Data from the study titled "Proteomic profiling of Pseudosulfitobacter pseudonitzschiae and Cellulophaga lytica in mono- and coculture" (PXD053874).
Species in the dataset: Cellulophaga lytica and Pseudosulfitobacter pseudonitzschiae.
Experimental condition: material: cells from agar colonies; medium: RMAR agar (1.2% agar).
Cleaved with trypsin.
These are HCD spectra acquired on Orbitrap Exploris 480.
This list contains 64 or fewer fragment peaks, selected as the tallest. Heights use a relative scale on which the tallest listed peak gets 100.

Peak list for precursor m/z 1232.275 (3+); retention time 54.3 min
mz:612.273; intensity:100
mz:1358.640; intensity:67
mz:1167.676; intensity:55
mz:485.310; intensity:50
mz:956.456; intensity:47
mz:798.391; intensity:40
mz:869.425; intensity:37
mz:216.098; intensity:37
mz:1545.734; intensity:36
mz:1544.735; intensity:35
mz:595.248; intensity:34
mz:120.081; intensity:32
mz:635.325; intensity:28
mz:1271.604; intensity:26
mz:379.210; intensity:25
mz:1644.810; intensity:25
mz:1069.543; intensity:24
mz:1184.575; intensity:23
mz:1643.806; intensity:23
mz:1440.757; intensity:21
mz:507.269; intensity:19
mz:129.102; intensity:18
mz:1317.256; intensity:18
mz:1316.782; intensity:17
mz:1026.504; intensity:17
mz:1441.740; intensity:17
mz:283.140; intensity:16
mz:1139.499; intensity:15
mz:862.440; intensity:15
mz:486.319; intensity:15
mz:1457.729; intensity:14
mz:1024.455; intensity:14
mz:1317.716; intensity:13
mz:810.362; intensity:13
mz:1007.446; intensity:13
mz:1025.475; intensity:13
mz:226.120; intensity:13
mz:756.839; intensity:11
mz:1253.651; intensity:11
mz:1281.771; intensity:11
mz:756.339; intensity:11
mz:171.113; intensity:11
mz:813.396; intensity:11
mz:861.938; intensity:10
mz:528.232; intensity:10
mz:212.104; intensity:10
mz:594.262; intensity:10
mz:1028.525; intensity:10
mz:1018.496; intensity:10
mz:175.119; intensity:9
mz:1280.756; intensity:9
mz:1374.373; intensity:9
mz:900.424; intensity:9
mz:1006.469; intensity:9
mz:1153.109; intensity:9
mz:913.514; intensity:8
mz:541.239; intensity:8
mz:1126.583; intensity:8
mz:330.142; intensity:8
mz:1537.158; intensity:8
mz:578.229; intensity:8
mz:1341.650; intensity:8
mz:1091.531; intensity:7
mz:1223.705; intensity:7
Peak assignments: 612.273 b6; 1358.640 y12; 956.456 y8; 798.391 y6; 869.425 y7; 216.098 b2; 1545.734 y14 M+1; 1544.735 y14; 595.248 b6-NH3; 120.081 Imm-F; 635.325 y5; 1271.604 y11; 379.210 y3; 1644.810 y15 M+1; 1069.543 y9; 1184.575 y10; 1643.806 y15; 507.269 y4; 283.140 internal-PNA; 1139.499 b11; 1007.446 b10-NH3; 226.120 internal-PQ; 813.396 y15-H2O^2; 528.232 internal-PESVD; 212.104 internal-NP; 594.262 b6-H2O; 175.119 y1; 1006.469 b10-H2O; 541.239 b5; 330.142 b3
Proposed peptides:
  NTNPNAPESVDPQFLLTNVVSVSSDLSAYQQGFR: confident, 99%
Elemental formula: C161H248N44O56 | Theoretical neutral mass: 3693.7911 Da | From protein: Lipoprotein (Celly_1372, F0RHT5) | Location: 29-62 | Organism: Cellulophaga lytica